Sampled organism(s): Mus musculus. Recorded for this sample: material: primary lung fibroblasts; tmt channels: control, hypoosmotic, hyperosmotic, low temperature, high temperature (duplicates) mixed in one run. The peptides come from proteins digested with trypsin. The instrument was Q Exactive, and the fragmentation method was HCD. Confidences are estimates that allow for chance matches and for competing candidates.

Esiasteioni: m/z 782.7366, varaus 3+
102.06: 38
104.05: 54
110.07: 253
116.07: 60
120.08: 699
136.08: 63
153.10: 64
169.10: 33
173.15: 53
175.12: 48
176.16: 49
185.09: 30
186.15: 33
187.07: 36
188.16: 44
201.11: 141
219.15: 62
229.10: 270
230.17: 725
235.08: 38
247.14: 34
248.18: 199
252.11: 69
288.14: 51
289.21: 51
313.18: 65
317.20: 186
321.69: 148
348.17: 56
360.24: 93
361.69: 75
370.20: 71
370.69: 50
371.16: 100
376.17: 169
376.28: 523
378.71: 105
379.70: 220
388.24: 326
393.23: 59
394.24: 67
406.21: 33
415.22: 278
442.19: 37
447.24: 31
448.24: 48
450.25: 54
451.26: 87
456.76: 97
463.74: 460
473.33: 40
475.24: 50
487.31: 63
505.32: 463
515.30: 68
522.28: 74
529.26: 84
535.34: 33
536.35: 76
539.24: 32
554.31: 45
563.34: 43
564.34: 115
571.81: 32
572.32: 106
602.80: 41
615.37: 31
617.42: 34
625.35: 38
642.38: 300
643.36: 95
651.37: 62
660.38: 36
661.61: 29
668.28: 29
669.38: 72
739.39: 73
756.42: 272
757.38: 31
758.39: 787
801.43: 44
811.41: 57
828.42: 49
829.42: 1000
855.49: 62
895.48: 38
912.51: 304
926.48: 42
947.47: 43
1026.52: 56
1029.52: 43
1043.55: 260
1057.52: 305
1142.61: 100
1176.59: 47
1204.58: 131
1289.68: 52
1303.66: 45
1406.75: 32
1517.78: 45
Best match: [TMT6plex]-SAPSADAPMFVMGVNHEK[TMT6plex]
Est. probability: 99%
PTMs: a TMT 6/10/11-plex tag on the N-terminus and a TMT 6/10/11-plex tag on K18
Explained intensity: 76%
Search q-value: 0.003
Specificity: one end was not made by the enzyme
Peak annotations: 829.42 b7, 758.39 b6, 230.17 whole tag, 120.08 imm. F, 376.28 y1, 505.32 y2, 388.24 b2, 1057.52 b9, 912.51 y6, 642.38 y3, 756.42 y4, 229.10 int PM, 1043.55 y7, 110.07 imm. H, 317.20 b1, 376.17 int PMF, 321.69 y3++, 201.11 int PM-CO, 1204.58 b10, 572.32 b4, 378.71 y4++, 371.16 int PSAD, 1142.61 y8, 456.76 y6++, 643.36 b5, 360.24 a2, 522.28 y7++, 739.39 y4-NH3, 370.20 y4-NH3++, 252.11 int NH, 313.18 y3-NH3++, 487.31 y2-H2O, 855.49 y5, 219.15 int FV-CO, 811.41 b7-H2O, 1026.52 y7-NH3, 104.05 imm. M, 1289.68 y9, 288.14 int VMG, 289.21 a1, 475.24 int PMFV, 448.24 y6-NH3++, 1176.59 a10, 1303.66 b11, 554.31 b4-H2O, 1517.78 y11, 801.43 a7, 1029.52 a9, 926.48 b8, 895.48 y6-NH3, 102.06 imm. E, 625.35 b5-H2O, 442.19 int PSADA, 187.07 int AD, 247.14 int FV, 169.10 int AP, 571.81 y8++, 539.24 int PSADAP, 615.37 a5, 185.09 int PS